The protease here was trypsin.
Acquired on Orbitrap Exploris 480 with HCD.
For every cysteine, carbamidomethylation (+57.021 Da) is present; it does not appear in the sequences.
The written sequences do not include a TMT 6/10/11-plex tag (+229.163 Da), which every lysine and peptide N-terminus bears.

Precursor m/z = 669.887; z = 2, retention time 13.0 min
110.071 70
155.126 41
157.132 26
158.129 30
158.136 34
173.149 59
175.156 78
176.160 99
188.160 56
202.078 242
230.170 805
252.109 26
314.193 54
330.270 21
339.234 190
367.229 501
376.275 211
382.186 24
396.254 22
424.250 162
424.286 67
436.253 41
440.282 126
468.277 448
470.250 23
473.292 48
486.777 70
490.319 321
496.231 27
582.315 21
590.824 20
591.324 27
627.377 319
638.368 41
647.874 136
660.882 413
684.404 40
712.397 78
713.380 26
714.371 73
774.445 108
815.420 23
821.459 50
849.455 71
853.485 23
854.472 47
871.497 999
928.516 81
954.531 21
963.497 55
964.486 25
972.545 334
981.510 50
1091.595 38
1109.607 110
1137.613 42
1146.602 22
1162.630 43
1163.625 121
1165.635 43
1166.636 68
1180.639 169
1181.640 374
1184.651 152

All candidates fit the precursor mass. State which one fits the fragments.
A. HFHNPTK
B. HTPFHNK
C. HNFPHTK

Which one? B, HTPFHNK. b and y ions with a match: 5 for A, 13 for B and 5 for C.

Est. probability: 0.99
Explained peaks: 110.071 (immonium H), 230.170 (cleaved tag), 252.109 (internal HN), 339.234 (a1), 367.229 (b1), 376.275 (y1), 382.186 (internal PFH), 436.253 (y5^2+), 440.282 (a2), 468.277 (b2), 473.292 (y2-NH3), 486.777 (y6^2+), 490.319 (y2), 496.231 (internal PFHN), 627.377 (y3), 660.882 (precursor-H2O^2+), 684.404 (a4), 712.397 (b4), 774.445 (y4), 821.459 (a5), 849.455 (b5), 854.472 (y5-NH3), 871.497 (y5), 954.531 (y6-H2O), 963.497 (b6), 972.545 (y6)